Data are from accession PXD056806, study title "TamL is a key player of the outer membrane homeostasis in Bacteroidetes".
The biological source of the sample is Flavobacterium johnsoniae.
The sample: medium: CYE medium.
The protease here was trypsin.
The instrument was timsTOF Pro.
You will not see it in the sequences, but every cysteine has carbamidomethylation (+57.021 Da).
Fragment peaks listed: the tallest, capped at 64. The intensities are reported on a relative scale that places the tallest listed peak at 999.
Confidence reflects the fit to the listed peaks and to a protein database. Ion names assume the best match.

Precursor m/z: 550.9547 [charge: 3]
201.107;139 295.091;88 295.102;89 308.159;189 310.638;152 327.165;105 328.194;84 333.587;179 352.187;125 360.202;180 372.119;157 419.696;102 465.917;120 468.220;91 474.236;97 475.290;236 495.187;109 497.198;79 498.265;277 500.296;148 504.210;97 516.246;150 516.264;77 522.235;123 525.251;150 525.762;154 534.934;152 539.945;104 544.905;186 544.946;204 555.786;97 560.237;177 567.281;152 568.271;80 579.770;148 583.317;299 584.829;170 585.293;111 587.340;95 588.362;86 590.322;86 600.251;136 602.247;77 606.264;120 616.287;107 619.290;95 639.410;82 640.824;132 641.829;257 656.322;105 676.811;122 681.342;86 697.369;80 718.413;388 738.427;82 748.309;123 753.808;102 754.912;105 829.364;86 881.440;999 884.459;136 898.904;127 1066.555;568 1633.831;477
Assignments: 475.290 y4; 590.322 y5; 718.413 y6; 498.265 y8^2+; 1066.555 y9; 583.317 y10^2+; 640.824 y11^2+; 697.369 y12^2+; 585.293 b5; 656.322 b6; 468.220 b4-18; 567.281 b5-18; 568.271 b5-17; 579.770 b10-18^2+; 544.946 p-18^3+
Candidate: QEIDVANYKDQTVK
Match probability: 90%
Formula: C71H115N19O26
Monoisotopic mass: 1649.8261 Da
Cleavages seen: 8 of 13
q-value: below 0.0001
Precursor neutral mass: 1649.842 Da
Order not fixed by the main ion series: Q1-E2, N7-Y8, Q11-K14